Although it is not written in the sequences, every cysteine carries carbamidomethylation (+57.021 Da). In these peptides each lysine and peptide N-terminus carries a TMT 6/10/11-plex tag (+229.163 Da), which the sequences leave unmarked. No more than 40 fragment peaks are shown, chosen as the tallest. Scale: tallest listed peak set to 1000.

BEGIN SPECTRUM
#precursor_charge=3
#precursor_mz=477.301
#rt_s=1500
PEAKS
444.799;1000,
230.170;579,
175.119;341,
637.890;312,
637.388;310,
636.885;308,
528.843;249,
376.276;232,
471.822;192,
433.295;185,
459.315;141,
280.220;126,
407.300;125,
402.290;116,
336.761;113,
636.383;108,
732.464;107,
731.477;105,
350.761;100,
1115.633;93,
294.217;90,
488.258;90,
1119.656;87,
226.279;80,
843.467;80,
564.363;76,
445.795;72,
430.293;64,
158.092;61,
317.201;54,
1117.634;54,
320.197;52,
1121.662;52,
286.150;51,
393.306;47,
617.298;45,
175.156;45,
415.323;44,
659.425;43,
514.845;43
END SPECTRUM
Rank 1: KILENAQR (prob. 99%)
Formula: C57[13C]8H114N16[15N]2O17; Monoisotopic mass: 1428.8818 Da; Explained intensity: 34%; Bonds covered: 7 of 7; Protein match: Signal transducer and activator of transcription 1-alpha/beta (STAT1, P42224); Residues: 114-121; Order taken from the database: none
Interpreted peaks:
175.119  y(1)
488.258  y(4)
617.298  y(5)
843.467  y(7)
294.217  b(1)²⁺
350.761  b(2)²⁺
407.300  b(3)²⁺
471.822  b(4)²⁺
528.843  b(5)²⁺
564.363  b(6)²⁺
158.092  y(1)-NH3
286.150  y(2)-NH3
230.170  cleaved tag

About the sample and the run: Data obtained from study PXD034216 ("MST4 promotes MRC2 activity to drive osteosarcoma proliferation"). Sample origin: Homo sapiens. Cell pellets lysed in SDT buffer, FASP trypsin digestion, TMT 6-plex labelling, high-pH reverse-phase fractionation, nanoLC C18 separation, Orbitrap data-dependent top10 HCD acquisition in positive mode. Recorded for this sample: strain: SaOS-2; material: osteosarcoma cells; tmt mix: MST4 overexpression and empty vector control, three replicates each. Digest: trypsin. How were the spectra acquired? On Orbitrap Fusion, using HCD.